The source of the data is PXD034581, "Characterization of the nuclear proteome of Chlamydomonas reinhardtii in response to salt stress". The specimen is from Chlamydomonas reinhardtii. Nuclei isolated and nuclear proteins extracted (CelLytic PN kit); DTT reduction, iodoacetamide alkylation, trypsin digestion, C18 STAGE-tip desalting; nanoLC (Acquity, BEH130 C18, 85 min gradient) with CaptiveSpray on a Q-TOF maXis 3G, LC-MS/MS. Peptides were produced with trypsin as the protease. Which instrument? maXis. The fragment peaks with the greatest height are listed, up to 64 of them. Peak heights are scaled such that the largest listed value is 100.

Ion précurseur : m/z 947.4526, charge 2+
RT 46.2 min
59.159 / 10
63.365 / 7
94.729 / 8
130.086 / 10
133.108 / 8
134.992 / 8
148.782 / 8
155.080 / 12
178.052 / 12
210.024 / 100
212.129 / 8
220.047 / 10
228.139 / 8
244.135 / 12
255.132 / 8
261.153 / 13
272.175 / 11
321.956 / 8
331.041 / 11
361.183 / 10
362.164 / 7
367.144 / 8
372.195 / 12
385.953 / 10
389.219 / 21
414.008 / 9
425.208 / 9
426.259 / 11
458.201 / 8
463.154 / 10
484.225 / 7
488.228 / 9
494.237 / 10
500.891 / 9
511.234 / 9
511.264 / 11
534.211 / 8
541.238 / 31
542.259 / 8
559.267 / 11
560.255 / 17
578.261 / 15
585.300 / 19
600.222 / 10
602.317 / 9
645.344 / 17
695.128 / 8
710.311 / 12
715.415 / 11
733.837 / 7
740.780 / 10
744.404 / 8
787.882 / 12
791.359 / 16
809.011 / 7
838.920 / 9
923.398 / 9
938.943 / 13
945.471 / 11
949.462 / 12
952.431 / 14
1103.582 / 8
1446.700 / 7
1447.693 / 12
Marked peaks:
- 261.15: y2 +NK
- 389.22: y3 +Q
- 602.32: y5 +NV
- 715.42: y6 +L
- 1446.70: y12
- 787.88: y13^2 +K
- 791.36: b7
- 130.09: y1-17
- 585.30: y5-17
- 938.94: parent-17^2
- 1447.69: y12+i
Best hit: MSTKEVDEQMLNVQNK (confidence 0.90)
Formula: C77H132N22O29S2
Share of listed intensity explained: 19%
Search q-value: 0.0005
From protein: Tubulin beta-1/beta-2 chain (TUBB1, P04690)
Species: Chlamydomonas reinhardtii